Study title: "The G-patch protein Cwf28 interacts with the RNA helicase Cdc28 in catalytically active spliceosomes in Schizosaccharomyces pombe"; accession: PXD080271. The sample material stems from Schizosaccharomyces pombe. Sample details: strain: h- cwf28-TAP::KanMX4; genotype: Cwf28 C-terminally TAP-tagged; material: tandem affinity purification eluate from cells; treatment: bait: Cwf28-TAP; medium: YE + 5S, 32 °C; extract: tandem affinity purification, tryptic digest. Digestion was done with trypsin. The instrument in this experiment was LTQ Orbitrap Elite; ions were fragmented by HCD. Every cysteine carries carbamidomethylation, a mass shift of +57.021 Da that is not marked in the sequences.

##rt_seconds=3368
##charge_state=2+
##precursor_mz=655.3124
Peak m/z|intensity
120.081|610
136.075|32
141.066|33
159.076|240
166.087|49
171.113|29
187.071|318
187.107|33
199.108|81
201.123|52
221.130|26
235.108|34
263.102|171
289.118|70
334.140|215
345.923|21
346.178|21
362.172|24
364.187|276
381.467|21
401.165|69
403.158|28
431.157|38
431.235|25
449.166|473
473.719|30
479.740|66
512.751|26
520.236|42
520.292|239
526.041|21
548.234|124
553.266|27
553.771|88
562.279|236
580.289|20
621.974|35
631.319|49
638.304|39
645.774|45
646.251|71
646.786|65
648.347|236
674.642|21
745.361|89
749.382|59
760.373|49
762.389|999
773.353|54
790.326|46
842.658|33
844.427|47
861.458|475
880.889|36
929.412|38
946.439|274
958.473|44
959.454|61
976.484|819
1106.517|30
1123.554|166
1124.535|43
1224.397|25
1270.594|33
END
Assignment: DAFDVNQRPTF, 99%
Molecular formula: C58H84N16O19
Explained intensity: 85%
Measured neutral mass: 1308.610 Da
Peptide ends: one end was not made by the enzyme
Peak annotations: 120.08 [immonium F], 159.08 [a2], 166.09 [y1], 171.11 [int PT-28], 187.07 [b2], 199.11 [int PT], 235.11 [int FD-28], 263.10 [int FD], 334.14 [b3], 346.18 [y3-18], 362.17 [int FDV], 364.19 [y3], 431.16 [b4-18], 431.24 [y7^2], 449.17 [b4], 473.72 [b8^2], 479.74 [y8-18^2], 520.29 [y4], 548.23 [b5], 553.77 [y9-17^2], 562.28 [y9^2], 631.32 [y5-17], 648.35 [y5], 745.36 [y6-17], 762.39 [y6], 844.43 [y7-17], 861.46 [y7], 929.41 [b8-17], 946.44 [b8], 958.47 [y8-18], 959.45 [y8-17], 976.48 [y8], 1106.52 [y9-17], 1123.55 [y9]